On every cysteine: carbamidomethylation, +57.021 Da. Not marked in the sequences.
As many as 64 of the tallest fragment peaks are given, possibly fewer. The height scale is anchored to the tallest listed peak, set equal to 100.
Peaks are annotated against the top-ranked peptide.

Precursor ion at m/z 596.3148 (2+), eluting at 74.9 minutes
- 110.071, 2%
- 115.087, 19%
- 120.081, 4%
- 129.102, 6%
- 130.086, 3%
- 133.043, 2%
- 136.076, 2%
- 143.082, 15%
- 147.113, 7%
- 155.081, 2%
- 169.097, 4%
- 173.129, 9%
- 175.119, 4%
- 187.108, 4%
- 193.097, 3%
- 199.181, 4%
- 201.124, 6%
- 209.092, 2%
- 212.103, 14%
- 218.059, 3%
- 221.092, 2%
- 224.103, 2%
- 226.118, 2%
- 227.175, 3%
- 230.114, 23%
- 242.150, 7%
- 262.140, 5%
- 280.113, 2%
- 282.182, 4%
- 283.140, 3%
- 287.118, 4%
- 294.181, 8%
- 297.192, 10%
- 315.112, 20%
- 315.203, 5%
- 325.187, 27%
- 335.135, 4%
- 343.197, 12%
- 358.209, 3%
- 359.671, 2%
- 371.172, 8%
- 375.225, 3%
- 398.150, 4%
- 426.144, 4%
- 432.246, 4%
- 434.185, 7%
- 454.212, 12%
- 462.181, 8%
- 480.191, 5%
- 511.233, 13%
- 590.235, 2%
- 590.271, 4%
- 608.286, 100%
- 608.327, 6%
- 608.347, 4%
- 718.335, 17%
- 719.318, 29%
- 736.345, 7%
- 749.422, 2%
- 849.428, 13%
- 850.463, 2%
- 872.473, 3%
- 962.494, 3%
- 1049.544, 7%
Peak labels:
  115.09 a1
  120.08 imm. F
  129.10 y1-H2O
  130.09 y1-NH3
  133.04 imm. C(cam)
  143.08 b1
  147.11 y1
  155.08 PG internal
  173.13 SI-CO internal
  199.18 II-CO internal
  201.12 SI internal
  212.10 b2-H2O
  218.06 GC internal
  226.12 QP internal
  227.18 II internal
  230.11 b2
  242.15 IQ internal
  283.14 QPG internal
  294.18 y2
  315.11 PGC internal
  315.20 a3
  325.19 b3-H2O
  343.20 b3
  454.21 y3
  462.18 PGCF internal
  511.23 y4
  608.29 y5
  719.32 y6-NH3
  736.35 y6
  849.43 y7
  1049.54 y9
Suggested sequence: (+43.01)-VSIIQPGCFK, 99%
Theoretical neutral mass: 1190.6118 Da
Share of listed intensity explained: 74%
Bonds covered: 9 of 9
Protein: 11-beta-hydroxysteroid dehydrogenase type 2 (HSD11B2, P80365)
Organism: Homo sapiens
Observed mass: 1190.615 Da

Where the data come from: The sample analysed here came from Homo sapiens. The proteins had been digested by trypsin. Fragmented by HCD.